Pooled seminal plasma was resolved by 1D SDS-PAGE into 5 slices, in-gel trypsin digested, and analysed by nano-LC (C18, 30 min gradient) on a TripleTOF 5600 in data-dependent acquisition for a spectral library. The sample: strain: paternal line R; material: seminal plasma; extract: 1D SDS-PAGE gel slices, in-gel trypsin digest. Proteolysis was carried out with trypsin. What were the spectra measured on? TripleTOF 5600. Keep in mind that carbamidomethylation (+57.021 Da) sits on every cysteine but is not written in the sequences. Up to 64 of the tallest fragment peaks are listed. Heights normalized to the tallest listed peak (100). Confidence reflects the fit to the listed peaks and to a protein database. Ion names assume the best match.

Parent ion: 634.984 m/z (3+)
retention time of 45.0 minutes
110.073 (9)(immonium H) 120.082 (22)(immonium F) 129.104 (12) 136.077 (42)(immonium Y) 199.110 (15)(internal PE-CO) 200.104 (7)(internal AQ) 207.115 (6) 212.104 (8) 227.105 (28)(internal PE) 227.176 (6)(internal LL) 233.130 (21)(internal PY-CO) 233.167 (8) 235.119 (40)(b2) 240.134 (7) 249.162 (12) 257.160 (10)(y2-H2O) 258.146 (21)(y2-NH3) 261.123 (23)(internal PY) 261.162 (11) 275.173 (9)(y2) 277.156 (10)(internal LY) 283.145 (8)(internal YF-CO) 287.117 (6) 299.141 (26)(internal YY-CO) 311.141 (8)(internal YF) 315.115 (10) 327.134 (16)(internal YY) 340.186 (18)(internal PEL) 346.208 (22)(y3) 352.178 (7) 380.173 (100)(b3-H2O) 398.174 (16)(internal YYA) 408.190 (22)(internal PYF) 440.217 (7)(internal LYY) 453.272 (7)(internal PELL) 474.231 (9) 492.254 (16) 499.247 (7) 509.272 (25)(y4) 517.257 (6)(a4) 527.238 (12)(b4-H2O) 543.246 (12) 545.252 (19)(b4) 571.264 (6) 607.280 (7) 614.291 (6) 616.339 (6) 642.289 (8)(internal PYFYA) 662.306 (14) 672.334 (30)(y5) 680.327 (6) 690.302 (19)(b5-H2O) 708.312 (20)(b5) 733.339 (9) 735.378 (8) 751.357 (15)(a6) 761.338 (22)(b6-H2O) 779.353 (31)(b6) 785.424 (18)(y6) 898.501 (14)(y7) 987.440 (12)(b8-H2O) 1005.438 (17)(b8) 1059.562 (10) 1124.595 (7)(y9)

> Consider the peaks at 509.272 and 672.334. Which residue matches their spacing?
For a gap of 163.062, the match is tyrosine (Y), with residue mass 163.063.

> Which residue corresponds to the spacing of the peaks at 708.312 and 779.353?
Subtraction gives 71.041, which matches the residue mass of alanine (A) (71.037).

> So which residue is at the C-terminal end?
The residue is lysine (K).

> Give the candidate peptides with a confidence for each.
HPYFYAPELLYYAQK - 0.99

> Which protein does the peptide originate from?
Albumin (ALB, P49065), residues 170 to 184.

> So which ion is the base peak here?
m/z 380.173 represents b3-H2O, namely the first 3 residues (HPY), charge 1+ after loss of water.

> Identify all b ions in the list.
b2, b4, b5, b6 and b8.

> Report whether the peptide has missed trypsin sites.
None.